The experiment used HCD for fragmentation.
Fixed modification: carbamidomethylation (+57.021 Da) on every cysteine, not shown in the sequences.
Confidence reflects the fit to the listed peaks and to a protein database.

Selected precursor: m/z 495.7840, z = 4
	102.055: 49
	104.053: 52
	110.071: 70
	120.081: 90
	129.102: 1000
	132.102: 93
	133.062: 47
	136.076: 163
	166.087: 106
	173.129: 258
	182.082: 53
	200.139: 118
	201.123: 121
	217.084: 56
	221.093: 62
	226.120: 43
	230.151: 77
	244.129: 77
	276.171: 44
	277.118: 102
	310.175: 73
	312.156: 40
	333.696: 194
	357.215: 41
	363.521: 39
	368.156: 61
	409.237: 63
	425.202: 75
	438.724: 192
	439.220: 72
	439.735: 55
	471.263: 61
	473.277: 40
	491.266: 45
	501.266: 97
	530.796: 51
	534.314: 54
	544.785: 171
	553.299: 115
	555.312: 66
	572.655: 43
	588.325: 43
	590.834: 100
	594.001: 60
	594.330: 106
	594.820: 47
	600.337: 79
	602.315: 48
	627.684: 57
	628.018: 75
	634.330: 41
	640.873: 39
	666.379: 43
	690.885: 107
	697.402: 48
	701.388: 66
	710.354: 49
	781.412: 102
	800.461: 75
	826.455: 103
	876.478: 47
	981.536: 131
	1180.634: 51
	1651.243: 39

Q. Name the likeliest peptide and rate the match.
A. VTKDGVTVAKSIDLKDKY - 90%

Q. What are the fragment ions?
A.
a2 173.129
y5²⁺ 333.696
imm Y 136.076
y8 981.536
b2 201.123
y4 553.299
y12²⁺ 690.885
y15²⁺ 826.455
y6 781.412
y10²⁺ 590.834
b5 501.266
b6 600.337
b8 800.461
y17³⁺ iso1 628.018
y3 425.202
y2 310.175
b7 701.388
y9²⁺ 555.312
y16³⁺ 594.001
y17³⁺ 627.684
y1 182.082
y7-H2O 876.478
y8²⁺ 491.266
y5 666.379
internal DLK 357.215
a5 473.277